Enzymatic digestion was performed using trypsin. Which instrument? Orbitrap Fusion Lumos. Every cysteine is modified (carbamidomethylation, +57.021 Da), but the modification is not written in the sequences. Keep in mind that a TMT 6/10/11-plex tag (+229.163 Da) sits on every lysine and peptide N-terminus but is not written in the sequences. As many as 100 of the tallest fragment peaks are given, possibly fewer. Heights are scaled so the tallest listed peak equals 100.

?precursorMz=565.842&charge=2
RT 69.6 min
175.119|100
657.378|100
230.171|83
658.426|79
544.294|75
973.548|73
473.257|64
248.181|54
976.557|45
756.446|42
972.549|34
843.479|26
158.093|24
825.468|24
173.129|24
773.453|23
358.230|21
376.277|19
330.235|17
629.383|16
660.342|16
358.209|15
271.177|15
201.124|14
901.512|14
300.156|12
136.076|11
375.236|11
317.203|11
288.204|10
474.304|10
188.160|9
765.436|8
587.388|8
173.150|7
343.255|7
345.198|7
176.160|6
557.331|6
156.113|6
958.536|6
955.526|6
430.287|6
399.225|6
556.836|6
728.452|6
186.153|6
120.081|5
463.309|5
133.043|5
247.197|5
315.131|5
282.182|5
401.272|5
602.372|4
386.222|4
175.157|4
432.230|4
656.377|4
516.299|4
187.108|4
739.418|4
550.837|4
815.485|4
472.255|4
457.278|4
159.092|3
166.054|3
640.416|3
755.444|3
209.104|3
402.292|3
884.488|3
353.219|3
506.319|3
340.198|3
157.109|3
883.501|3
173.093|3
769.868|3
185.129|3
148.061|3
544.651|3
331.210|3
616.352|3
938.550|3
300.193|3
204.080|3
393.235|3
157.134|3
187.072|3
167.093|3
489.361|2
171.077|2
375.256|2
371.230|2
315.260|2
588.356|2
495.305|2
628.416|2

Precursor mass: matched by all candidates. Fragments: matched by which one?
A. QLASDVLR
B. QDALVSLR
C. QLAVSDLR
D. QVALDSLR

Answer: B, QDALVSLR.

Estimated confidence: 99%
Fragment ions:
175.12  y1
288.20  y2
375.24  y3
474.30  y4
587.39  y5
658.43  y6
773.45  y7
358.23  b1
473.26  b2
544.29  b3
657.38  b4
756.45  b5
843.48  b6
157.11  y1-H2O
158.09  y1-NH3
271.18  y2-NH3
358.21  y3-NH3
457.28  y4-NH3
640.42  y6-H2O
755.44  y7-H2O
739.42  b5-NH3
825.47  b6-H2O
938.55  b7-H2O
330.24  a1
516.30  a3
629.38  a4
728.45  a5
815.49  a6
556.84  p-H2O(2+)
557.33  p-NH3(2+)
157.13  int AL-CO
173.13  int SL-CO
185.13  int AL
187.07  int DA
187.11  int VS
201.12  int SL
282.18  int LVS-H2O
300.16  int DAL
300.19  int LVS
371.23  int ALVS
399.23  int DALV
230.17  whole tag